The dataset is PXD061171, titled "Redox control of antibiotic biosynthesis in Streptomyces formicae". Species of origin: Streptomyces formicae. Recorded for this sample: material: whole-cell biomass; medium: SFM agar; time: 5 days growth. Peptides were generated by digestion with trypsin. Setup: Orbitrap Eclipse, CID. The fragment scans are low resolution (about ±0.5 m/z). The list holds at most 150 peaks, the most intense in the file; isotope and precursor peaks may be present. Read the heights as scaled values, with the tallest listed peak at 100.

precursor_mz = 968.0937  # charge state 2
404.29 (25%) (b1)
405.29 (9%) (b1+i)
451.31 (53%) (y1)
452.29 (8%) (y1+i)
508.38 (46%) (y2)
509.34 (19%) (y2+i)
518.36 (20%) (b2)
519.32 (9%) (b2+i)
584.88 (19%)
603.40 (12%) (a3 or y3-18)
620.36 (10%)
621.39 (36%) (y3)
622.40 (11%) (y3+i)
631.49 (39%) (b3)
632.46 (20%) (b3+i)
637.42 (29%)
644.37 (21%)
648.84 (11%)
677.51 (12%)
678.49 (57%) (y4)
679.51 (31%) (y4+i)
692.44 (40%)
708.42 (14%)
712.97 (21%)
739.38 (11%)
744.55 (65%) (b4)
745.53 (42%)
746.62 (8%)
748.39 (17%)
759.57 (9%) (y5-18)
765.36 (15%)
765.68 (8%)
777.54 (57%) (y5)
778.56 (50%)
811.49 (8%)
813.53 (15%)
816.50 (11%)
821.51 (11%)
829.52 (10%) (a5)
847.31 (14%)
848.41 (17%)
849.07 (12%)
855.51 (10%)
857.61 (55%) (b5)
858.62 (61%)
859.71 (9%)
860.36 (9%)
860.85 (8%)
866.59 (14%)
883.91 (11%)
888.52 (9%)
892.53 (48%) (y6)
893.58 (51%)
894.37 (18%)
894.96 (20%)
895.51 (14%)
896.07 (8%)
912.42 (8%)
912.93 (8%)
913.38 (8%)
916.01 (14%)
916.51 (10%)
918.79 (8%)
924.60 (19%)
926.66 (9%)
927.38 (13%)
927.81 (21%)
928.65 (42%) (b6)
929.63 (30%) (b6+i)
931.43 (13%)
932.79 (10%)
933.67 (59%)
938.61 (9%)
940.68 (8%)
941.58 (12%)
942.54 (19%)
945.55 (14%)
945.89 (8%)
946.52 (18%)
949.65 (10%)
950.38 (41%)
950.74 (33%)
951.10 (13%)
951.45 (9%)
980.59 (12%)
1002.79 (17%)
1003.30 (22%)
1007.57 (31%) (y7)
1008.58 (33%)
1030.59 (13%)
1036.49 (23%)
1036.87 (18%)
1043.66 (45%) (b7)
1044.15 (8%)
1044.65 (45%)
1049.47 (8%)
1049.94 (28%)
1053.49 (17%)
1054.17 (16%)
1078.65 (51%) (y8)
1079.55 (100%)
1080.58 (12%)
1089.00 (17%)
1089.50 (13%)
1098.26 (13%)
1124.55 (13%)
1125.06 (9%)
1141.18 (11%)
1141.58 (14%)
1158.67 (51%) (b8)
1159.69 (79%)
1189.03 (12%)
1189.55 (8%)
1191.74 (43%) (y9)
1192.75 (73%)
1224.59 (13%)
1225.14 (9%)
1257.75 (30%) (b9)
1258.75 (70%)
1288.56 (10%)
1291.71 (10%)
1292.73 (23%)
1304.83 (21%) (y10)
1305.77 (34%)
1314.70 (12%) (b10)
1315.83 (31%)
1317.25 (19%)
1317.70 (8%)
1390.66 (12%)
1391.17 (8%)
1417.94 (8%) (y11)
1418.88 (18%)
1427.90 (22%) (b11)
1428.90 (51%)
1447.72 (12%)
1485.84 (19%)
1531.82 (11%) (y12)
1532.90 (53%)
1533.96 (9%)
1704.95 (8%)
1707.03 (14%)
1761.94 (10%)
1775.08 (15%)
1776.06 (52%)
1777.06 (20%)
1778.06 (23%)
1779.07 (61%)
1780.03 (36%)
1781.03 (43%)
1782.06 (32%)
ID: (tmtpro)-VNLLLADDVGLGK(tmtpro)
Confidence in the match: very strong
Mods: a TMTpro tag on the N-terminus and a TMTpro tag on K13
Chemical formula: C75[13C]14H153N17[15N]4O25
Calculated monoisotopic mass: 1934.1698 Da
Explained intensity: 30%
Bond coverage: 12 of 12
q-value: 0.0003
Source protein: Helicase-like (KY5_6034, A0A291QHH6)
Taxon: Streptomyces formicae
Residues whose order the peaks leave open: none